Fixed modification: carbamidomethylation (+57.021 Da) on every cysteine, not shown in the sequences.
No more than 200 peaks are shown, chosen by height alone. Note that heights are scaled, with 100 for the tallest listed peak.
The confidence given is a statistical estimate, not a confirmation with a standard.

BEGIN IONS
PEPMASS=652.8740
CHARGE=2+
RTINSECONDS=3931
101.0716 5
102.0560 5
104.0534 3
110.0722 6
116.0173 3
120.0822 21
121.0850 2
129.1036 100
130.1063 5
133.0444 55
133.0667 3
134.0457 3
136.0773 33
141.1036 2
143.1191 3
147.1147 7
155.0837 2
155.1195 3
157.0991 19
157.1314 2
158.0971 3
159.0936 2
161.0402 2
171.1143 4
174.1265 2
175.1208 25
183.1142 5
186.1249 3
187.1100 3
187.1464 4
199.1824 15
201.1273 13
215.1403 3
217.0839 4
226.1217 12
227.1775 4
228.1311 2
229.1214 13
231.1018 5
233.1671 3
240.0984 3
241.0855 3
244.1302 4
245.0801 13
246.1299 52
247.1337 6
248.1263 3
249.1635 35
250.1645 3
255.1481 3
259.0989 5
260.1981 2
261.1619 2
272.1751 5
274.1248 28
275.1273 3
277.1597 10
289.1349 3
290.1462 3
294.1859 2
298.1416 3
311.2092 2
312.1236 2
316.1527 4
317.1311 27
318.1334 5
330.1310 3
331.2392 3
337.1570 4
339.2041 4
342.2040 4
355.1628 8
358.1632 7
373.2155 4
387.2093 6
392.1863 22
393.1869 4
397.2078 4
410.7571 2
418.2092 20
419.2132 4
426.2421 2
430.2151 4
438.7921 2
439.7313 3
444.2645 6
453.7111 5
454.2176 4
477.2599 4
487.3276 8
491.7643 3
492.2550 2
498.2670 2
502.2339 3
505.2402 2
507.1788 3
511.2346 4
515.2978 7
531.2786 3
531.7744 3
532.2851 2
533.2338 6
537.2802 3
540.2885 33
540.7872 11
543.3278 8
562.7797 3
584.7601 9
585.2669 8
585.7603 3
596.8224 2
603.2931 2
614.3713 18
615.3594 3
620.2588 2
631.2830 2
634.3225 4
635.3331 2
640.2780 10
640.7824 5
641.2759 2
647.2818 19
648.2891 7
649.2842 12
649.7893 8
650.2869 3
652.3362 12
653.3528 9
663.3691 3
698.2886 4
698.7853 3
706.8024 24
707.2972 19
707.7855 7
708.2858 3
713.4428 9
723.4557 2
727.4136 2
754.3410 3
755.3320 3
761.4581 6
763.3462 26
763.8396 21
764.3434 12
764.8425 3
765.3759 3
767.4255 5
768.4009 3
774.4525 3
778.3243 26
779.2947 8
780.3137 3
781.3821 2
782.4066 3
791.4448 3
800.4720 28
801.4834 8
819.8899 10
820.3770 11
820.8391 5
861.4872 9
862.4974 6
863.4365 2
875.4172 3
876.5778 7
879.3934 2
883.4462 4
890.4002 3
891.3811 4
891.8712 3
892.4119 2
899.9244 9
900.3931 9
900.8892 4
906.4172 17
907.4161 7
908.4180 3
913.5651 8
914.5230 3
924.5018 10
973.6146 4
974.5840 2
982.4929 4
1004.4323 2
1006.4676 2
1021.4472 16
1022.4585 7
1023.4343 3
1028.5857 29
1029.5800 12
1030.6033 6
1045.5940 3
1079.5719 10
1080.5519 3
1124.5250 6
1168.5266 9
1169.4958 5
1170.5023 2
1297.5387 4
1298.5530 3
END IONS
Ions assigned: [(175.12, "y1 +R"), (272.18, "y2 +P"), (373.22, "y3 +T"), (444.26, "y4 +A"), (543.33, "y5 +V"), (614.37, "y6 +A"), (713.44, "y7 +V"), (800.47, "y8 +S"), (913.57, "y9 +I"), (1028.59, "y10 +D"), (277.16, "b2 +YI"), (392.19, "b3 +D"), (861.49, "b8"), (158.10, "y1-NH3"), (255.15, "y2-NH3"), (914.52, "b9-H2O"), (249.16, "a2"), (298.14, "internal DIS-H2O"), (316.15, "internal DIS"), (342.20, "internal IDI"), (136.08, "imm. Y"), (250.16, "a2+i"), (393.19, "b3+i"), (862.50, "b8+i"), (1029.58, "y10+i")]
Candidate sequences: {"YIDISVAVATPR": "high"}
Modified residues: none
Molecular formula: C59H97N15O18
Calculated monoisotopic mass: 1303.7136 Da
Intensity explained: 19%
Bond coverage: 10 of 11
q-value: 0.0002
Source protein: Dihydrolipoyllysine-residue succinyltransferase component of 2-oxoglutarate dehydrogenase complex, mitochondrial (DLST, P36957)
Position in protein: 314-325
Residues whose order the peaks leave open: Y1-I2

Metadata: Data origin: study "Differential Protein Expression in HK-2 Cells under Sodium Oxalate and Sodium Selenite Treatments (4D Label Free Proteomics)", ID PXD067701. Sample from Homo sapiens. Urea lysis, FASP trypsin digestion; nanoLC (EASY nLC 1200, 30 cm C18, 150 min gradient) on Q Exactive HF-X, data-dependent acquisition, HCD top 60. The sample: strain: HK-2; material: cells. Protein cleavage by trypsin. The experiment used HCD for fragmentation.